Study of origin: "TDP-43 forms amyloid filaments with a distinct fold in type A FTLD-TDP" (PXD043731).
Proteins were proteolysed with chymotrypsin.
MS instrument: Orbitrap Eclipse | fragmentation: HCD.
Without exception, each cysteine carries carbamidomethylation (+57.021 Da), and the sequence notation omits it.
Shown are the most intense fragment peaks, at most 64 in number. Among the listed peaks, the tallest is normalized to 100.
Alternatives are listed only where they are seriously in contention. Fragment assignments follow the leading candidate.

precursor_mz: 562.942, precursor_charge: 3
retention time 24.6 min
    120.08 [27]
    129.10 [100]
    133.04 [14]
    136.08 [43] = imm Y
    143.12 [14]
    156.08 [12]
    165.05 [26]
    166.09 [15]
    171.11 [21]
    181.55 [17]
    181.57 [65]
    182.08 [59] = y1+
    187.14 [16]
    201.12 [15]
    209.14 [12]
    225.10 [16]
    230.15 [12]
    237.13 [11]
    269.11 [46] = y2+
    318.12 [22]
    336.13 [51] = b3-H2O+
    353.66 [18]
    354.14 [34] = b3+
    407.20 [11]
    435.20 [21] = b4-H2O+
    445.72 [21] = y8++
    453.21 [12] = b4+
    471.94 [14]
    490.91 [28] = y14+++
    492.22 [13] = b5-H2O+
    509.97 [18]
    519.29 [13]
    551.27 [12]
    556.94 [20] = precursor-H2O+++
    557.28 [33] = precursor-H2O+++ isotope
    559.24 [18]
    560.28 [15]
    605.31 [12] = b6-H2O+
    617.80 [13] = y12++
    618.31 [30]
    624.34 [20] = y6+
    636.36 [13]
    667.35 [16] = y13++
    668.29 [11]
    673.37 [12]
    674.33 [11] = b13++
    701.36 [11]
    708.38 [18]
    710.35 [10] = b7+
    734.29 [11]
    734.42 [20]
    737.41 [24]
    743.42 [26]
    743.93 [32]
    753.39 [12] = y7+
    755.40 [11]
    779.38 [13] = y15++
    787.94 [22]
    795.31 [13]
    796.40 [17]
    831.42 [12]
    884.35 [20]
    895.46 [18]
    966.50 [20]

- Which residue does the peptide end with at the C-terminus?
  Residue: tyrosine (Y).

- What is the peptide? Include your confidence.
  1. ESHVGISSHEGKVASY (99%)